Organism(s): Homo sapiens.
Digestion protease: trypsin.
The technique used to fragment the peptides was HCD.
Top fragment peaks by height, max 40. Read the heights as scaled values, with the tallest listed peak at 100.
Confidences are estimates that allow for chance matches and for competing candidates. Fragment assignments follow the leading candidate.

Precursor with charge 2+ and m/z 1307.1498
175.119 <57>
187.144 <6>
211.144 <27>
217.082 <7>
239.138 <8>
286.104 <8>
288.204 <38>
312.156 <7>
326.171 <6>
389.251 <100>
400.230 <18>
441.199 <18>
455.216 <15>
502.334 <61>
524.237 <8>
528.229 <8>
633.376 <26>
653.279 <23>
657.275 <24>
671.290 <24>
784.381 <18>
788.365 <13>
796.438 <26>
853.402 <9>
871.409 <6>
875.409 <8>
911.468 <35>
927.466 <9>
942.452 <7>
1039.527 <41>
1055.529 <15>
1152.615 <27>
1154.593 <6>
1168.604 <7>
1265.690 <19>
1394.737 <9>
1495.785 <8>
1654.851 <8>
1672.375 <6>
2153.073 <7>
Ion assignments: y1+ +R = 175.119, y2+ +L = 288.204, y3+ +T = 389.251, y4+ +L = 502.334, y5+ +M = 633.376, y6+ +Y = 796.438, y7+ +D = 911.468, y8+ +Q = 1039.527, y9+ +L = 1152.615, y10+ +L = 1265.690, y11+ +E = 1394.737, y12+ +T = 1495.785, b2-H2O+ = 239.138, b3-H2O+ = 326.171, b4-H2O+ = 455.216, b6-H2O+ = 671.290, b7-H2O+ = 784.381, b8-H2O+ = 871.409, b9-H2O+ = 942.452, int SE = 217.082
Best match: [Acetyl]-TISESELSASATELLQDYMLTLR
ID confidence: secure, 99%
Monoisotopic mass: 2612.2891 Da
Bond coverage: 12 of 22
From protein: Cerebral cavernous malformations 2 protein (CCM2, Q9BSQ5)
Organism: Homo sapiens
Measured neutral mass: 2612.285 Da
Residues the ladder does not order: T1-A11